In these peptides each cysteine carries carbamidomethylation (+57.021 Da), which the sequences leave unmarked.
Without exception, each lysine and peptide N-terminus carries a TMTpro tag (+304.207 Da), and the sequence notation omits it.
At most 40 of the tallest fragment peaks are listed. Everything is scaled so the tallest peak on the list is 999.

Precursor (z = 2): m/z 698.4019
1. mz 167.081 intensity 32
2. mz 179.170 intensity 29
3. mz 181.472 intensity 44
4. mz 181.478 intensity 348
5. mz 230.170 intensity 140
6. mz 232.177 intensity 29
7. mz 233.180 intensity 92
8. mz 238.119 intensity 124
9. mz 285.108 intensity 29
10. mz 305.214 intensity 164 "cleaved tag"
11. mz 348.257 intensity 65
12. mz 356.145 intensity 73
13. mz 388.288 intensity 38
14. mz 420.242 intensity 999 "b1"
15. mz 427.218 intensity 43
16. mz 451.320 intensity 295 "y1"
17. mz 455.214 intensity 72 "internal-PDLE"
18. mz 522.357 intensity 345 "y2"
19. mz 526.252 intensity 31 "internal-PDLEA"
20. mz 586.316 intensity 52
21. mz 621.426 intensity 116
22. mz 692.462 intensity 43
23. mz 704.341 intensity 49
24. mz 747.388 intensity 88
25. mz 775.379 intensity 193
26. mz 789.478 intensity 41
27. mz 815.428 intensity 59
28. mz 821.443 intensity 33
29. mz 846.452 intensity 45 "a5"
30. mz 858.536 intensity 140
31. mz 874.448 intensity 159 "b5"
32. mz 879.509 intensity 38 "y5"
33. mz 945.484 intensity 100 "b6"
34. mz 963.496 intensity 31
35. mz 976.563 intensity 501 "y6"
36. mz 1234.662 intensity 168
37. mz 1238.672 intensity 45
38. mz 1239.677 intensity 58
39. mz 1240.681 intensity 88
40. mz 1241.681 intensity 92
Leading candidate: DPDLEAK
Confidence: moderate

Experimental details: The study's record names Homo sapiens and Mus musculus. Recorded for this sample: run type: fraction series; material: hippocampus; tmt channels: wild type and Crbn knockout mice (4 each); fraction: 14. The digest was prepared with trypsin. Spectra were acquired by HCD fragmentation; the instrument was Orbitrap Eclipse.